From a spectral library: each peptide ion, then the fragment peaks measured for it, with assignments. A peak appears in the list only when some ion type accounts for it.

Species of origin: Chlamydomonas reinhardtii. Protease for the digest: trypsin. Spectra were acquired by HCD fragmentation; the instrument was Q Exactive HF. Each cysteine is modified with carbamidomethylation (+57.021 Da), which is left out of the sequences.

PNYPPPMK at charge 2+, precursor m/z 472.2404
129.102	17	y(1)-H2O
130.086	21	y(1)-NH3
136.076	14	Y immonium
147.113	28	y(1)
184.108	19	a(2)
195.078	6	b(2)-NH3
212.103	100	b(2)
261.124	6	y(2)-NH3
278.152	9	y(2)
358.142	5	b(3)-NH3
375.167	10	b(3)
375.209	24	y(3)
454.250	5	y(4)-H2O
569.313	63	y(5)
732.373	12	y(6)
846.415	9	y(7)
Confidence: very strong

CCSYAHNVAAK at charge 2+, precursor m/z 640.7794
110.072	35	H immonium
129.102	100	y(1)-H2O
130.086	29	y(1)-NH3
133.043	22	a(1)
136.075	18	Y immonium
147.113	43	y(1)
201.123	8	y(2)-NH3
218.150	24	y(2)
289.186	14	y(3)
321.070	15	b(2)
447.156	14	b(7)^2+
502.300	11	y(5)
710.395	8	y(7)
873.460	10	y(8)
960.490	19	y(9)
Confidence: very strong

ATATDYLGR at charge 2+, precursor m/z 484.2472
112.087	5	R-NH3 immonium
136.076	14	Y immonium
145.097	100	a(2)
155.081	82	b(2)-H2O
158.092	8	y(1)-NH3
173.092	68	b(2)
175.119	27	y(1)
199.071	3	TD-H2O internal
215.115	6	y(2)-NH3
217.082	7	TD internal
226.119	33	b(3)-H2O
232.140	28	y(2)
251.102	3	DY-CO internal
270.108	6	ATD-H2O internal
279.098	6	DY internal
288.119	5	ATD internal
328.199	6	y(3)-NH3
345.224	22	y(3)
353.679	3	y(6)-H2O^2+
380.144	6	TDY internal
389.196	10	y(7)-H2O^2+
439.720	4	y(8)-H2O^2+
451.181	3	ATDY internal
508.288	74	y(4)
606.288	3	y(5)-NH3
623.315	55	y(5)
706.352	4	y(6)-H2O
724.362	66	y(6)
777.388	12	y(7)-H2O
795.399	87	y(7)
896.446	4	y(8)
Confidence: very strong

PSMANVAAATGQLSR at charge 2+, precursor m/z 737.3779
104.053	23	M immonium
157.097	25	a(2)
175.119	30	y(1)
185.092	27	b(2)
316.134	16	b(3)
484.191	16	b(5)-NH3
501.213	14	b(5)
732.395	20	y(7)
742.354	23	b(8)
803.433	39	y(8)
874.476	100	y(9)
973.549	15	y(10)
1087.585	28	y(11)
Confidence: very strong